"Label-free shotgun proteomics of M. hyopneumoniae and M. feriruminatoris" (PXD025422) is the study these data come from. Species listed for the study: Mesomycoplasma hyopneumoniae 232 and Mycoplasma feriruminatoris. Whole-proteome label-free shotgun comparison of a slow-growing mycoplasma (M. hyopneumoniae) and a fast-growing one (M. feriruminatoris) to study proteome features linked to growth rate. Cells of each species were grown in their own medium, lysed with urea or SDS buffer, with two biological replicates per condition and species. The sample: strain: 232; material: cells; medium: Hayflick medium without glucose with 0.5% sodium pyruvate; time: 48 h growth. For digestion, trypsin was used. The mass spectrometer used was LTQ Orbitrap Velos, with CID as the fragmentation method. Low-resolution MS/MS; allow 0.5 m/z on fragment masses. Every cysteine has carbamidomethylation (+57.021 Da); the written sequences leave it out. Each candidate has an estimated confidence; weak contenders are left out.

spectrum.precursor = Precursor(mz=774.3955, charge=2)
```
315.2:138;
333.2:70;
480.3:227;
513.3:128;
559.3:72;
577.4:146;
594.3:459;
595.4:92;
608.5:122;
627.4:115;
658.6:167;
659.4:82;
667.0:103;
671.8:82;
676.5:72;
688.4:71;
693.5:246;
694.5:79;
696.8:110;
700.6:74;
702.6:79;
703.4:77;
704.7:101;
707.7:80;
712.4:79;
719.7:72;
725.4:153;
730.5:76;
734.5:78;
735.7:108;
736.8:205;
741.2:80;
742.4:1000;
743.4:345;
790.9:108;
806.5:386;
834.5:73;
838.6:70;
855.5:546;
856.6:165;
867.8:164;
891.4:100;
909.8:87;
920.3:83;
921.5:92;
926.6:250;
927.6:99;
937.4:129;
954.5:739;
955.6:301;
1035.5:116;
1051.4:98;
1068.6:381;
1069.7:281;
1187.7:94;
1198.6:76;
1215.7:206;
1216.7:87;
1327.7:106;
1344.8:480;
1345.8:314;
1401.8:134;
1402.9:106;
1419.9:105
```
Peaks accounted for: 742.4 b6, 954.5 b8, 855.5 b7, 1344.8 b11, 594.3 y5, 806.5 y7, 1068.6 b9, 743.4 b6 M+1, 1345.8 b11 M+1, 955.6 b8 M+1, 1069.7 b9 M+1, 926.6 a8, 693.5 y6, 480.3 y4, 1215.7 b10, 856.6 b7 M+1, 725.4 b6-NH3, 577.4 y5-NH3, 315.2 y3-H2O, 1401.8 b12, 937.4 b8-NH3, 513.3 b4, 608.5 b10^2, 1035.5 y9, 627.4 b5, 1402.9 b12 M+1, 1327.7 b11-NH3, 1187.7 a10, 921.5 y8, 595.4 y5 M+1, 1216.7 b10 M+1, 694.5 y6 M+1, 1198.6 b10-NH3, 676.5 y6-NH3, 838.6 b7-NH3, 333.2 y3
Possible identities:
1. NRIENDIVNFEGK (confidence 99%)
PTMs: none
Molecular formula: C66H106N20O23
Calculated mass: 1546.7740 Da
Error: +1.6 ppm
Matched intensity: 76%
Cleavages seen: 9 of 12
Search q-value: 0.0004
Taxon: Mesomycoplasma hyopneumoniae
Observed mass: 1546.776 Da